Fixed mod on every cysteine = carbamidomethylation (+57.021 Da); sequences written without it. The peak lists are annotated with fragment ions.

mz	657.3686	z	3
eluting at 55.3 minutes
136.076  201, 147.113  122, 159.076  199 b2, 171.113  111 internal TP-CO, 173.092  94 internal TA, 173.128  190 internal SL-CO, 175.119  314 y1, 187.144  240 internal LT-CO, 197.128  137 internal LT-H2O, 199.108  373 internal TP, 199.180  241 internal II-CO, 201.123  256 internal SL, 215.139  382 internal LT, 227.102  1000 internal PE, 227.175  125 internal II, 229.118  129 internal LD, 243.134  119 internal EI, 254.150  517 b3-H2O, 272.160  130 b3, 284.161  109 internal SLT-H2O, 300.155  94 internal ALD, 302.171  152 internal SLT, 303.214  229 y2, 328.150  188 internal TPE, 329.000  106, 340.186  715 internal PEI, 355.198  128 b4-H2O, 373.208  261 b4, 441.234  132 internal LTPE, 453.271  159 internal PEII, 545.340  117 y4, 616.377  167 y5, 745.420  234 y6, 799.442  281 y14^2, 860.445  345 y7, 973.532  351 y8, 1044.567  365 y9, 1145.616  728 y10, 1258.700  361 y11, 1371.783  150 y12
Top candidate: ASLTPEIITALDEALEKR
Chance of being right: 0.99
Other candidates: none
Formula: C86H148N22O30; Calculated monoisotopic mass: 1969.0732 Da; Mass error: +5.5 ppm; Matched intensity: 96%; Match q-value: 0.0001; Observed mass: 1969.084 Da; Order not fixed by the main ion series: A1-S2, P5-E6, L15-E16

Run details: Sample organism: Roseburia intestinalis L1-82. Recorded for this sample: strain: L1-82; genome: PRJNA30005; medium: YCFA with 0.5% glucose; time: mid-exponential phase. Proteins were subjected to digestion with trypsin. Spectra were acquired by HCD fragmentation; the instrument was Q Exactive.